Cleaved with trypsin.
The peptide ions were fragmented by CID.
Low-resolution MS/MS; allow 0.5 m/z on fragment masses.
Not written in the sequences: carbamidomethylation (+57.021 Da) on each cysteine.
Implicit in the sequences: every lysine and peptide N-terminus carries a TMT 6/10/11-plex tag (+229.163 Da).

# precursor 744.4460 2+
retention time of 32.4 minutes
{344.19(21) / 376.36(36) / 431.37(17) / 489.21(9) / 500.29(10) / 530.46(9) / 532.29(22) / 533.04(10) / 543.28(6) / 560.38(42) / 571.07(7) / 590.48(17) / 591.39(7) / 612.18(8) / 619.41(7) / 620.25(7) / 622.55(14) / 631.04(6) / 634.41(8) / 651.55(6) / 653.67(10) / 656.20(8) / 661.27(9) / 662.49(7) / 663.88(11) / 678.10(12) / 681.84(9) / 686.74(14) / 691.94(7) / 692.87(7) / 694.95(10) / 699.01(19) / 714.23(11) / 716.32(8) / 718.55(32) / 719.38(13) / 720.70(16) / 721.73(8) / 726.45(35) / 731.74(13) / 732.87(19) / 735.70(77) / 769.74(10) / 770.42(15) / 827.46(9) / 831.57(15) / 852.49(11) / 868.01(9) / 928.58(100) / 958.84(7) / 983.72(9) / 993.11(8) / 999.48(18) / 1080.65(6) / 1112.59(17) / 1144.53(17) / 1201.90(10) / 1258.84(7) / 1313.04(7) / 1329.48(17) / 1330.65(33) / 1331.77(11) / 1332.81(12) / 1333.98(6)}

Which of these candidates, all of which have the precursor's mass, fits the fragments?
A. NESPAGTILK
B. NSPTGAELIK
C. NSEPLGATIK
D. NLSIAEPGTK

C fits best. Matched b and y fragment ions: 9 for A, 9 for B, 15 for C and 6 for D.

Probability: 99%
Ions assigned: 344.19 -> b1, 376.36 -> y1, 431.37 -> b2, 489.21 -> y2, 532.29 -> a3, 543.28 -> b3-NH3, 560.38 -> b3, 590.48 -> y3, 591.39 -> y3 13C, 661.27 -> y4, 718.55 -> y5, 719.38 -> y5 13C, 735.70 -> parent-H2O 2+, 770.42 -> b5, 827.46 -> b6, 831.57 -> y6, 928.58 -> y7, 999.48 -> b8, 1112.59 -> b9, 1144.53 -> y9